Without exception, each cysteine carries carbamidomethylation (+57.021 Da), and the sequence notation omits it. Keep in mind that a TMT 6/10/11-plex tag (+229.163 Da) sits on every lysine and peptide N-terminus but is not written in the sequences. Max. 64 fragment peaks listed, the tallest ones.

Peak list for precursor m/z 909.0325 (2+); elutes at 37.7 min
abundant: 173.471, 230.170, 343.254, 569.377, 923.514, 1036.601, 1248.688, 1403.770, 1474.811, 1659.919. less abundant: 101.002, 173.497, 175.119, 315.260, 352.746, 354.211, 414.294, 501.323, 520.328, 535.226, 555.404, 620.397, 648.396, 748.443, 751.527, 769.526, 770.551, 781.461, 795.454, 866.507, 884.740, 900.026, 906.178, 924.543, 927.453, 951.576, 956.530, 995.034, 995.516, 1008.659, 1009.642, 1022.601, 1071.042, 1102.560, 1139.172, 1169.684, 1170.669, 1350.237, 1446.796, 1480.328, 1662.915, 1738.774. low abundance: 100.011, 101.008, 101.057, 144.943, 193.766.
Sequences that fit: {"IASFFAGIPDVVPVR": "firm, 99%"}
PTMs: only the fixed ones
Elemental formula: C84[13C]4H138N19[15N]O21
Error: +3.0 ppm
Explained intensity: 55%
Bonds covered: 11 of 14
Protein: acetyl-CoA C-acyltransferase (CHLRE_17g723650v5, A8J6J6)
Neutral mass: 1816.050 Da
Order taken from the database: P9-D10, P13-V14
Labelled peaks: y5 at 569.38 | y14 at 1474.81 | b8 at 1036.60 | y13 at 1403.77 | whole tag at 230.17 | b7 at 923.51 | b10 at 1248.69 | b1 at 343.25 | a1 at 315.26 | y7 at 781.46 | y1 at 175.12 | y3-NH3 at 354.21 | b5 at 795.45 | prec-H2O 2+ at 900.03 | b6 at 866.51 | b3 at 501.32 | y11 at 1169.68 | y10 at 1022.60 | b2 at 414.29 | b4 at 648.40 | y9 at 951.58 | a4 at 620.40 | b12 at 1446.80

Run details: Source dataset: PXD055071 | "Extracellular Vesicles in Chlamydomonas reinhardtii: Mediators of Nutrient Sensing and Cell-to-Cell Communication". Sample organism: Chlamydomonas reinhardtii. Conditions of this sample: material: extracellular vesicles from culture medium. Cleavage enzyme: trypsin. Precursors were fragmented using HCD; instrument: Orbitrap Fusion.